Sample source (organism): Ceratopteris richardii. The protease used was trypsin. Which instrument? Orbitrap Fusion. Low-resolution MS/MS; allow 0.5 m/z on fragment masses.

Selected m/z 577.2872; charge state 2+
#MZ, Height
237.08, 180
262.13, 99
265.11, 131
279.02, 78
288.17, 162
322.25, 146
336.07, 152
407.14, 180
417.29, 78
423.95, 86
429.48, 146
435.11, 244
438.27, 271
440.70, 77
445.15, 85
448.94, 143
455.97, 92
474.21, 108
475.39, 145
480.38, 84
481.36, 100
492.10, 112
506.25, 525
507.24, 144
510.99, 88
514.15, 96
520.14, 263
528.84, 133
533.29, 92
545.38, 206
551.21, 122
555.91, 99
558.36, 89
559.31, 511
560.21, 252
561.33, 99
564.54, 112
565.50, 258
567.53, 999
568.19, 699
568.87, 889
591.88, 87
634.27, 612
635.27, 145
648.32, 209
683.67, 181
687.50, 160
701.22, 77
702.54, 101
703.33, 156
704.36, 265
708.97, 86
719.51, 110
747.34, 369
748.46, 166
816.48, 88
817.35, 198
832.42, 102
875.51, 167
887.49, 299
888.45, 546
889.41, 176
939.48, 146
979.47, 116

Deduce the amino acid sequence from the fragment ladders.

With m/z 577.2872 and charge 2+, the precursor has a neutral mass of 1152.560 Da.

Reading from the C-terminal end, the y series starts at water plus a proton (19.018):
y2 322.25: +303.23 = possibly F + R, or M(+15.99) + R
y3 435.11: +112.86 = L/I
y4 506.25: +71.14 = A
y5 634.27: +128.02 = K/Q
y6 747.34: +113.07 = L/I
y7 875.51: +128.17 = K/Q
From the last y ion to the intact peptide (MH+): 278.06 = possibly D + Y, or F + M, or M + M(+15.99)

The b series goes from the N-terminus, and its starting value is a proton (1.007):
b2 279.02: +278.01 = possibly D + Y, or F + M, or M + M(+15.99)
b3 407.14: +128.12 = K/Q
b4 520.14: +113.00 = L/I
b5 648.32: +128.18 = K/Q
b7 832.42: +184.10 = possibly A + L/I, or P + S
b8 979.47: +147.05 = maybe F, or M(+15.99)
Remainder from the last b ion to MH+ minus water: 156.09 = R

Reading, N- to C-terminus: {278.01}(K/Q)L(K/Q)AL{147.05}R (unresolved stretches are given as masses). L stands for leucine or isoleucine, which have the same mass.

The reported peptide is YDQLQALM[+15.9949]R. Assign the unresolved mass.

278.01 = YD (calculated 278.090)
147.05 = M[+15.9949] (calculated 147.035)
Whole peptide: calculated 1152.560 Da, measured 1152.560.

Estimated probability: 99%
Interpreted peaks: y2 at 322.25 | y3 at 435.11 | y4 at 506.25 | y5 at 634.27 | y6 at 747.34 | y7 at 875.51 | y7++ at 438.27 | b2 at 279.02 | b3 at 407.14 | b4 at 520.14 | b5 at 648.32 | b7 at 832.42 | b8 at 979.47 | y3-H2O at 417.29 | b6-H2O at 701.22 | precursor-H2O++ at 568.19 | y4 iso1 at 507.24 | y5 iso1 at 635.27 | y6 iso1 at 748.46